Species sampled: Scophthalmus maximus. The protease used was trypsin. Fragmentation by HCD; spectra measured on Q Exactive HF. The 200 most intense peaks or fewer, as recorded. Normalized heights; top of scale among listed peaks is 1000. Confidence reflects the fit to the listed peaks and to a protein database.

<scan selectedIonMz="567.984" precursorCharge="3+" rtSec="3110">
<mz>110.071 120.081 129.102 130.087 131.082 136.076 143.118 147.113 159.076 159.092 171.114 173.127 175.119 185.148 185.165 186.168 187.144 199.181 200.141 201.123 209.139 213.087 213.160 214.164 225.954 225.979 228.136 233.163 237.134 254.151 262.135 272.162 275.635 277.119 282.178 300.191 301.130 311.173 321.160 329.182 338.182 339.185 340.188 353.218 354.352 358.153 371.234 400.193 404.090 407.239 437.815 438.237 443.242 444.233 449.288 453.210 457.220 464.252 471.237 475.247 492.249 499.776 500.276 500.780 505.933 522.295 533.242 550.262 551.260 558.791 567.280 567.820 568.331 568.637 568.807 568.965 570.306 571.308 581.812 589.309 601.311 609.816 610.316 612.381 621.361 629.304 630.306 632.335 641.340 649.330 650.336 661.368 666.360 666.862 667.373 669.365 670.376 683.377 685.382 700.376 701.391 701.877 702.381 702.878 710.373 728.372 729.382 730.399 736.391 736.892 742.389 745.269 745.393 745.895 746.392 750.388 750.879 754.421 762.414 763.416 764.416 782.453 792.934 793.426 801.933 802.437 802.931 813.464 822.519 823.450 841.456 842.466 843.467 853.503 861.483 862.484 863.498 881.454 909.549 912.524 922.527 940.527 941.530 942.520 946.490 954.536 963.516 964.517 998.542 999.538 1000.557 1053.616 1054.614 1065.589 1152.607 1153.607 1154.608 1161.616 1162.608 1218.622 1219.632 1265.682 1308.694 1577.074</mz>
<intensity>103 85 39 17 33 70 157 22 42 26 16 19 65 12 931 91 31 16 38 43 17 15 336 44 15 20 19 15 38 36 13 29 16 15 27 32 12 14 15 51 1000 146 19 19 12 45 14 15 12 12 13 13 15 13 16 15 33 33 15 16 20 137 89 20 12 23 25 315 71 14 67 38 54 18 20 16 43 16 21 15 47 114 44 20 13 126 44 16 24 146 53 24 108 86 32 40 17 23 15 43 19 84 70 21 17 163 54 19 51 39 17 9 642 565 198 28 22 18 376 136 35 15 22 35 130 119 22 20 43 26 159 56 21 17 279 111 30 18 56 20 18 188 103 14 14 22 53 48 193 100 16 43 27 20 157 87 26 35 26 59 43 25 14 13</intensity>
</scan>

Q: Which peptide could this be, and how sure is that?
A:
- VLSALGYHVLVPDYR, 99%

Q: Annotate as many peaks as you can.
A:
m/z 110.071: immonium H
m/z 131.082: internal SA-CO
m/z 136.076: immonium Y
m/z 143.118: internal LG-CO
m/z 159.076: internal SA
m/z 171.114: internal LG
m/z 173.127: internal LS-CO
m/z 175.119: y1
m/z 185.165: a2
m/z 186.168: a2 isotope
m/z 201.123: internal LS
m/z 209.139: internal HV-CO
m/z 213.087: internal PD
m/z 213.160: b2
m/z 214.164: b2 isotope
m/z 237.134: internal HV
m/z 254.151: internal LSA-H2O
m/z 272.162: internal LSA
m/z 275.635: y4++
m/z 282.178: b3-H2O
m/z 300.191: b3
m/z 301.130: internal YH
m/z 321.160: y2-NH3
m/z 329.182: internal SALG
m/z 338.182: y2
m/z 339.185: y2 isotope
m/z 340.188: y2 2nd isotope
m/z 353.218: b4-H2O
m/z 358.153: internal GYH
m/z 449.288: internal HVLV
m/z 453.210: y3
m/z 457.220: internal GYHV
m/z 471.237: internal LGYH
m/z 499.776: y8++
m/z 500.276: y8++ isotope
m/z 500.780: y8++ 2nd isotope
m/z 550.262: y4
m/z 551.260: y4 isotope
m/z 609.816: y10++
m/z 610.316: y10++ isotope
m/z 649.330: y5
m/z 650.336: y5 isotope
m/z 666.360: y11++
m/z 666.862: y11++ isotope
m/z 701.877: y12++
m/z 702.381: y12++ isotope
m/z 702.878: y12++ 2nd isotope
m/z 736.391: y13-H2O++
m/z 736.892: y13-H2O++ isotope
m/z 745.393: y13++
m/z 745.895: y13++ isotope
m/z 746.392: y13++ 2nd isotope
m/z 762.414: y6
m/z 763.416: y6 isotope
m/z 764.416: y6 2nd isotope
m/z 792.934: y14-H2O++
m/z 793.426: y14-NH3++
m/z 801.933: y14++
m/z 802.437: y14++ isotope
m/z 802.931: y14++ 2nd isotope
m/z 813.464: a8
m/z 823.450: b8-H2O
m/z 841.456: b8
m/z 842.466: b8 isotope
m/z 843.467: b8 2nd isotope
m/z 861.483: y7
m/z 862.484: y7 isotope
m/z 912.524: a9
m/z 940.527: b9
m/z 941.530: b9 isotope
m/z 998.542: y8
m/z 999.538: y8 isotope
m/z 1053.616: b10
m/z 1054.614: b10 isotope
m/z 1218.622: y10
m/z 1219.632: y10 isotope

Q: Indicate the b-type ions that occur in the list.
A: b2, b3, b8, b9 and b10.

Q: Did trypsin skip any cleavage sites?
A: None present.